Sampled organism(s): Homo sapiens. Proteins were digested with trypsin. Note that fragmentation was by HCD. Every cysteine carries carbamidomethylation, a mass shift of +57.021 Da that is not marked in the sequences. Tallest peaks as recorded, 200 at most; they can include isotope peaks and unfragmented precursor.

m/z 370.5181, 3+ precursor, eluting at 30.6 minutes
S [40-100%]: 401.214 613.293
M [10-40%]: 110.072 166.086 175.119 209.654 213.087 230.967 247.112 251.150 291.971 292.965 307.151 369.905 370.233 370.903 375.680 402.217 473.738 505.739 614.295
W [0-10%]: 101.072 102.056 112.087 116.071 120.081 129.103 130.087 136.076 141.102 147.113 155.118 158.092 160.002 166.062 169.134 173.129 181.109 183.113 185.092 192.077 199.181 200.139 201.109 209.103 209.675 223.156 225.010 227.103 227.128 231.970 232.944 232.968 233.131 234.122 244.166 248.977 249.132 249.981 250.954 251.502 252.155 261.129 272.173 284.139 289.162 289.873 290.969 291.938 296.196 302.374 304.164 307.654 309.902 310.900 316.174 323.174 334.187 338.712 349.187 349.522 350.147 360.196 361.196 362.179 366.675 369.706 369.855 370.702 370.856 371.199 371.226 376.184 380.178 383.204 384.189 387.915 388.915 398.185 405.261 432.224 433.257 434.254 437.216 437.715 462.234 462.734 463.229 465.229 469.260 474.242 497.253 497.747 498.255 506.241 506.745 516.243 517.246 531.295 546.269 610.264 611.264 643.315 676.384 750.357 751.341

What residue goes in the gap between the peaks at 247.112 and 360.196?
gap=113.084; residue=leucine or isoleucine (L/I); residue mass=113.084

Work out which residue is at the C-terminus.
Arginine, written R.

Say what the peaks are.
ion	m/z
y1	175.119
y2	304.164
y3	401.214
y3++	201.109
y4	516.243
y5	613.293
y5++	307.151
y6	750.357
y6++	375.680
y7++	432.224
y8++	505.739
b2	247.112
b3	360.196
b4	497.253
b4++	249.132
y1-NH3	158.092
y3-H2O	383.204
y3-NH3	384.189
y6-H2O++	366.675
y8-CH4SO++	473.738
b2-CH4SO	183.113
b3-CH4SO	296.196
b4-CH4SO	433.257
a4	469.260
parent-CH4SO+++	349.187
int PD-CO	185.092
int PD	213.087
int IH-CO	223.156
int PE	227.103
int M[Oxidation]I-CO	233.131
int IH	251.150
int M[Oxidation]I	261.129
int HPD	350.147
int M[Oxidation]IH	398.185
int IHPD	463.229
E immonium	102.056
H immonium	110.072
R-NH3 immonium	112.087
int IH isotope	252.155
y5++ isotope	307.654
parent-CH4SO+++ isotope	349.522
b3 isotope	361.196
y6++ isotope	376.184
y3 isotope	402.217
y8-CH4SO++ isotope	474.242
y8++ isotope	506.241
y8++ 2nd isotope	506.745
y4 isotope	517.246
y5 isotope	614.295

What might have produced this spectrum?
- VM[Oxidation]IHPDPER [99%]

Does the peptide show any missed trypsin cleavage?
Zero missed sites.